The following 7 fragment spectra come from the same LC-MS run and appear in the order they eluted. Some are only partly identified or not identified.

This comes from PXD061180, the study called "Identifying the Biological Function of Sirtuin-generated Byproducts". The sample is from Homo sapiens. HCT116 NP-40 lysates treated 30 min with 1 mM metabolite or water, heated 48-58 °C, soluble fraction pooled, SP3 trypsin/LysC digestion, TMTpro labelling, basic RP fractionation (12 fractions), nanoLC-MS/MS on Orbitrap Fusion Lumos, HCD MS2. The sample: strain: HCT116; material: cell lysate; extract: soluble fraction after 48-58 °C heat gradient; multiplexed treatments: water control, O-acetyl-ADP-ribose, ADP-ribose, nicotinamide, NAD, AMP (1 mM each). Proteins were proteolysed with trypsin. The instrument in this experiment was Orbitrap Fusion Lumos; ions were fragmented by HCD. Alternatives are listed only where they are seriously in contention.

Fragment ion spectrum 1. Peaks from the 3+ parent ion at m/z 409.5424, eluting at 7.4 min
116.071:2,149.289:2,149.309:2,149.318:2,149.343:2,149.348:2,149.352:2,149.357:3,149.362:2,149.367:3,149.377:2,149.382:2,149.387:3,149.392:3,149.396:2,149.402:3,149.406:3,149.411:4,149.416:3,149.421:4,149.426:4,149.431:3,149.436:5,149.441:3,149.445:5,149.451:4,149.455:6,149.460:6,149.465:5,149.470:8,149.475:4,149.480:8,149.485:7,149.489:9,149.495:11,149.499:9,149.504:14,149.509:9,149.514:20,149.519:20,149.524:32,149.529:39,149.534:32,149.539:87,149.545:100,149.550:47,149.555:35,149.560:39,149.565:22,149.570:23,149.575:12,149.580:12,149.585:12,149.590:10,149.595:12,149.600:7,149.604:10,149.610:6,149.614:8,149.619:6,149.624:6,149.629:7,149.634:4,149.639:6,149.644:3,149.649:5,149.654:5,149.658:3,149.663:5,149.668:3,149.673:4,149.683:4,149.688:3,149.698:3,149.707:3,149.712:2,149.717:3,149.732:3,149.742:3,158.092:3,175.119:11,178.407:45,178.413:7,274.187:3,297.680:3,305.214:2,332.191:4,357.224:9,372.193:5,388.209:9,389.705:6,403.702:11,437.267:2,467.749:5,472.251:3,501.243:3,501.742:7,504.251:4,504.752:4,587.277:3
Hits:
* (tmtpro)-DRDDM(ox)VR, more likely than not, 80%
* another sequence or form, less likely, 20%
Assignments: 158.092 is y1-NH3; 175.119 is y1; 274.187 is y2; 305.214 is whole tag; 357.224 is y3-CH4SO; 388.209 is precursor-CH4SO+++; 403.702 is b4++; 472.251 is y4-CH4SO; 587.277 is y5-CH4SO

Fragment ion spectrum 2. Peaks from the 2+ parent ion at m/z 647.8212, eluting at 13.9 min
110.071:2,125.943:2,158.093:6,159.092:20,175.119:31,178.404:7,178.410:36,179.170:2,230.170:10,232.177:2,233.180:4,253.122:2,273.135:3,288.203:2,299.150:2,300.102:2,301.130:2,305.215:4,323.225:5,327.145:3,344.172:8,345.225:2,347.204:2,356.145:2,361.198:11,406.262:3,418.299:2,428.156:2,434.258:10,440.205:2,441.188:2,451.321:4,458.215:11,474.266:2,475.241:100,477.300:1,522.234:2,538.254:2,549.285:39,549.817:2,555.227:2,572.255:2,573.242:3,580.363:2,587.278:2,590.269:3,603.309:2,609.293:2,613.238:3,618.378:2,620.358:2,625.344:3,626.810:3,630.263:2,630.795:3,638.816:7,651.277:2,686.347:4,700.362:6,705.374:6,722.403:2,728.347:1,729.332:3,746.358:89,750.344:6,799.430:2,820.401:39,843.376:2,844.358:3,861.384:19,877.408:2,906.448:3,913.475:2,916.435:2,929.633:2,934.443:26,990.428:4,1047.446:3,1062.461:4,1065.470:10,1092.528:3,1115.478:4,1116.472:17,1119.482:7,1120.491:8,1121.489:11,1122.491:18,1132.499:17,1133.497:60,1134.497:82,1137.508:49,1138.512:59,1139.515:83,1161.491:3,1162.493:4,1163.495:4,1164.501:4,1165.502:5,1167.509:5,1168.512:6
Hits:
* (tmtpro)-EDVGDNWR, almost certain, 99%
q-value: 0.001; Organism: Homo sapiens
Assignments: 158.093 is y1-NH3; 159.092 is Imm-W; 175.119 is y1; 273.135 is int(NW-CO); 301.130 is int(NW); 305.215 is whole tag; 344.172 is y2-NH3; 361.198 is y2; 406.262 is a1; 434.258 is b1; 458.215 is y3-NH3; 475.241 is y3; 549.285 is b2; 572.255 is y4-H2O; 573.242 is y4-NH3; 590.269 is y4; 620.358 is a3; 630.263 is y5-NH3; 638.816 is precursor-H2O++; 705.374 is b4; 728.347 is y6-H2O; 729.332 is y6-NH3; 746.358 is y6; 820.401 is b5; 843.376 is y7-H2O; 844.358 is y7-NH3; 861.384 is y7; 906.448 is a6; 916.435 is b6-H2O; 934.443 is b6

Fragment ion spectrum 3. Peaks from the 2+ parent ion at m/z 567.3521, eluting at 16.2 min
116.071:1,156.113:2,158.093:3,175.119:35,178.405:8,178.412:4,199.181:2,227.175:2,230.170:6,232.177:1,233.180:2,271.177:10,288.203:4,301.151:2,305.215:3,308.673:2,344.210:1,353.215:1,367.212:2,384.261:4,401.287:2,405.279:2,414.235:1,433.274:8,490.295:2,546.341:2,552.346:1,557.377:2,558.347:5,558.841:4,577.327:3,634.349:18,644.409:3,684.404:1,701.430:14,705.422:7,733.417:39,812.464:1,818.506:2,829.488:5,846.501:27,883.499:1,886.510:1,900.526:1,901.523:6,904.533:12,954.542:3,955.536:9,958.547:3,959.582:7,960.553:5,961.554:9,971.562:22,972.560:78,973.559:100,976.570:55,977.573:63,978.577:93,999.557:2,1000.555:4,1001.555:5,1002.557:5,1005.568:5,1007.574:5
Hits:
* (tmtpro)-QGSGVILR, almost certain, 99%
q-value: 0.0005; Organism: Homo sapiens
Assignments: 158.093 is y1-NH3; 175.119 is y1; 271.177 is y2-NH3; 288.203 is y2; 301.151 is int(GSGV); 305.215 is whole tag; 384.261 is y3-NH3; 401.287 is y3; 405.279 is a1; 433.274 is b1; 490.295 is b2; 557.377 is y5; 558.347 is precursor-H2O++; 558.841 is precursor-NH3++; 577.327 is b3; 634.349 is b4; 644.409 is y6; 684.404 is y7-NH3; 701.430 is y7; 705.422 is a5; 733.417 is b5; 818.506 is a6; 846.501 is b6; 959.582 is b7

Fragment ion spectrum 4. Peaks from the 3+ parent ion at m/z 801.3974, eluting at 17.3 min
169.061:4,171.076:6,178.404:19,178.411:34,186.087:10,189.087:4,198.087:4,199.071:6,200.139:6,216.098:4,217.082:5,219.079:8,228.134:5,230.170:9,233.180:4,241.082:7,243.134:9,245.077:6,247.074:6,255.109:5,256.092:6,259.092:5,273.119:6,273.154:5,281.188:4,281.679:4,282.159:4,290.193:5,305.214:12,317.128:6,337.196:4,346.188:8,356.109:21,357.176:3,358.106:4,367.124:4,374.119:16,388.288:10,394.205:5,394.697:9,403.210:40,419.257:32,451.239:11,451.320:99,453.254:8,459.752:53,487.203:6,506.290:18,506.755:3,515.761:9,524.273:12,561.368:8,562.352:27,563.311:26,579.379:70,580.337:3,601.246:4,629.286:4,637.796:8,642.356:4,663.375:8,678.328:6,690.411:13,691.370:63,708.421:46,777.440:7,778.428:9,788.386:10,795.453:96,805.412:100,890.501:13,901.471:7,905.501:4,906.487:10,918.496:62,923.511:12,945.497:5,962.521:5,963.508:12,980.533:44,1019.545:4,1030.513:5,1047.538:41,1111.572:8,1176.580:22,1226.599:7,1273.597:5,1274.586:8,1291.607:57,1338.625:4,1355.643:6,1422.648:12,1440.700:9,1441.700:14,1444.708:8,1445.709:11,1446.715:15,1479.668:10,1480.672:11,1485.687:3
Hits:
* (tmtpro)-NSGQNLEEDMGQSEQK(tmtpro), almost certain, 99%
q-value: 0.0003; Organism: Homo sapiens
Assignments: 186.087 is int(GQ); 189.087 is int(SE-CO); 198.087 is int(QS-H2O); 199.071 is int(SE-H2O); 200.139 is int(NL-CO); 216.098 is int(QS); 217.082 is int(SE); 219.079 is int(DM-CO); 228.134 is int(NL); 241.082 is int(EE-H2O); 243.134 is int(LE); 245.077 is int(ED); 247.074 is int(DM); 255.109 is int(SGQ-H2O); 259.092 is int(EE); 273.119 is int(SGQ); 281.679 is y2-NH3++; 290.193 is y2++; 305.214 is whole tag; 317.128 is int(MGQ); 356.109 is int(EED-H2O); 357.176 is int(NLE); 374.119 is int(EED); 419.257 is b1; 451.320 is y1; 453.254 is y5-H2O++; 487.203 is int(LEED); 506.290 is b2; 561.368 is y2-H2O; 562.352 is y2-NH3; 563.311 is b3; 579.379 is y2; 663.375 is a4; 678.328 is y9++; 690.411 is y3-H2O; 691.370 is b4; 708.421 is y3; 777.440 is y4-H2O; 778.428 is y4-NH3; 788.386 is b5-NH3; 795.453 is y4; 805.412 is b5; 890.501 is a6; 901.471 is b6-NH3; 905.501 is y5-H2O; 906.487 is y5-NH3; 918.496 is b6; 923.511 is y5; 962.521 is y6-H2O; 963.508 is y6-NH3; 980.533 is y6; 1019.545 is a7; 1030.513 is b7-NH3; 1047.538 is b7; 1111.572 is y7; 1176.580 is b8; 1226.599 is y8; 1273.597 is b9-H2O; 1274.586 is b9-NH3; 1291.607 is b9; 1338.625 is y9-NH3; 1355.643 is y9; 1422.648 is b10; 1479.668 is b11; 1480.672 is b11 isotope

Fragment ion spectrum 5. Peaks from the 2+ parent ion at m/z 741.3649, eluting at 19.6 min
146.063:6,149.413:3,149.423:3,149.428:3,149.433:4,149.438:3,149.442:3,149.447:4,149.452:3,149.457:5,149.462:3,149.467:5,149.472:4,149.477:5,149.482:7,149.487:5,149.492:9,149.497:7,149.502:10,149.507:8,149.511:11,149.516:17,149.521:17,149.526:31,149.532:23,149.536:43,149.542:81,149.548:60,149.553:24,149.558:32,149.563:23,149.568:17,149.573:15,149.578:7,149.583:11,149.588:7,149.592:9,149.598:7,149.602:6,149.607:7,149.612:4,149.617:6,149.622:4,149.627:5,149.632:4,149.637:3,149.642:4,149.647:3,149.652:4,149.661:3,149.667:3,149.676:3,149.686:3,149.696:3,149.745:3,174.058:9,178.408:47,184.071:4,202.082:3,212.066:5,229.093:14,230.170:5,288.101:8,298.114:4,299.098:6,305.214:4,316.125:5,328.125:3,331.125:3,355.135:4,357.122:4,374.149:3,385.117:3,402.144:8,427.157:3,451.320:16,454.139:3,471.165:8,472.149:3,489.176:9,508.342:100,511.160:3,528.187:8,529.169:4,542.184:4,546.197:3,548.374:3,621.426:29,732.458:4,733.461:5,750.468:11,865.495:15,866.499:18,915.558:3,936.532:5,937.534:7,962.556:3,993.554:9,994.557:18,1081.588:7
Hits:
* (ac)-MNNSGADEIGK(tmtpro), almost certain, 99%
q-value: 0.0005; Organism: Homo sapiens
Assignments: 146.063 is a1; 174.058 is b1; 288.101 is b2; 298.114 is int(NNS-H2O); 305.214 is whole tag; 316.125 is int(NNS); 331.125 is int(SGAD); 374.149 is a3; 385.117 is b3-NH3; 402.144 is b3; 451.320 is y1; 471.165 is b4-H2O; 472.149 is b4-NH3; 489.176 is b4; 508.342 is y2; 528.187 is b5-H2O; 529.169 is b5-NH3; 546.197 is b5; 621.426 is y3; 732.458 is y4-H2O; 750.468 is y4; 865.495 is y5; 936.532 is y6; 993.554 is y7

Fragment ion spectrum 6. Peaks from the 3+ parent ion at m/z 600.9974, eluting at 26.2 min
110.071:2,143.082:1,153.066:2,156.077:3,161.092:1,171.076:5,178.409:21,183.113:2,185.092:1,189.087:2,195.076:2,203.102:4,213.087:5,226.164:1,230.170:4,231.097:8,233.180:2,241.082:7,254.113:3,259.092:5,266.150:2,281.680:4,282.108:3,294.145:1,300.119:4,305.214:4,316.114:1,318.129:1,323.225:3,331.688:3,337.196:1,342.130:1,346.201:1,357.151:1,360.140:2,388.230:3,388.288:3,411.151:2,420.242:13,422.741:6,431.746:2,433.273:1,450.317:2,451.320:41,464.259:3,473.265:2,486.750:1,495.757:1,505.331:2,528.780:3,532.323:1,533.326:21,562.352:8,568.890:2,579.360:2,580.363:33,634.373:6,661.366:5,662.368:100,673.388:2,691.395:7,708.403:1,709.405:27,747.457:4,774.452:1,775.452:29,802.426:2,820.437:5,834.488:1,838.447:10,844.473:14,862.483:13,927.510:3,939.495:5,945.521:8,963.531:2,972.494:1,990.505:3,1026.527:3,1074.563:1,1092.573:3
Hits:
* (tmtpro)-DIEISTEEEK(tmtpro), almost certain, 99%
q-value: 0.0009; Organism: Homo sapiens
Assignments: 161.092 is int(ST-CO); 171.076 is int(ST-H2O); 189.087 is int(ST); 203.102 is int(TE-CO); 213.087 is int(TE-H2O); 226.164 is y1++; 231.097 is int(TE); 241.082 is int(EE-H2O); 259.092 is int(EE); 281.680 is y2-H2O++; 300.119 is int(STE-H2O); 305.214 is whole tag; 318.129 is int(STE); 342.130 is int(TEE-H2O); 346.201 is y3-H2O++; 360.140 is int(TEE); 420.242 is b1; 451.320 is y1; 505.331 is a2; 533.326 is b2; 562.352 is y2-H2O; 580.363 is y2; 634.373 is a3; 662.368 is b3; 691.395 is y3-H2O; 709.405 is y3; 747.457 is a4; 775.452 is b4; 820.437 is y4-H2O; 834.488 is a5; 838.447 is y4; 844.473 is b5-H2O; 862.483 is b5; 939.495 is y5; 945.521 is b6-H2O; 963.531 is b6; 1026.527 is y6; 1074.563 is b7-H2O; 1092.573 is b7

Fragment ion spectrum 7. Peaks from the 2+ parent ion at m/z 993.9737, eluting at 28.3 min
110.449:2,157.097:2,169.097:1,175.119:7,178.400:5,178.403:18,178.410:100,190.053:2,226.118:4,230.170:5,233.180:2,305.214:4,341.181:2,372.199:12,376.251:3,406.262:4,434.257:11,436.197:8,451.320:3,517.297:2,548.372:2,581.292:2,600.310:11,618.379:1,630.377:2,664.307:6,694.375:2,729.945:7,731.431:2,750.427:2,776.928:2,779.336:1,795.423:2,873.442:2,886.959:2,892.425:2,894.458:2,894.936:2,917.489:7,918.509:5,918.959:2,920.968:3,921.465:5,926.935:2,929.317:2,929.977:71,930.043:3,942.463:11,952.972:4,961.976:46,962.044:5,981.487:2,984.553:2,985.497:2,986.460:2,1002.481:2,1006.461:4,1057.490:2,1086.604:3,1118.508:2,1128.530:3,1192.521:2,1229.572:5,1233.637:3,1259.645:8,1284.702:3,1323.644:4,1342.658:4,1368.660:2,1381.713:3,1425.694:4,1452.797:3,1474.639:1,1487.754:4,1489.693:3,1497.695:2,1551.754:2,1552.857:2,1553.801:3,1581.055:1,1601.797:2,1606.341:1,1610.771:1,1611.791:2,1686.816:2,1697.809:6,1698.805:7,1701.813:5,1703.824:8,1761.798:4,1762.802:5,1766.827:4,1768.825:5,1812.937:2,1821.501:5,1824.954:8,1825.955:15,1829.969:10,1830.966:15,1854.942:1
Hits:
* (tmtpro)-EM(ox)LTADNLDIDNM(ox)R, highly likely, 90%
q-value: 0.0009; Organism: Homo sapiens
Assignments: 175.119 is y1; 305.214 is whole tag; 372.199 is y3-CH4SO; 406.262 is a1; 434.257 is b1; 436.197 is y3; 517.297 is b2-CH4SO; 581.292 is b2; 600.310 is y5-CH4SO; 630.377 is b3-CH4SO; 664.307 is y5; 694.375 is b3; 779.336 is y6; 795.423 is b4; 892.425 is y7; 917.489 is b6-CH4SO; 942.463 is y8-CH4SO; 961.976 is precursor-CH4SO++; 981.487 is b6; 1006.461 is y8; 1057.490 is y9-CH4SO; 1128.530 is y10-CH4SO; 1192.521 is y10; 1229.572 is y11-CH4SO; 1259.645 is b9-CH4SO; 1323.644 is b9; 1342.658 is y12-CH4SO; 1487.754 is b11-CH4SO; 1489.693 is y13-CH4SO; 1551.754 is b11; 1601.797 is b12-CH4SO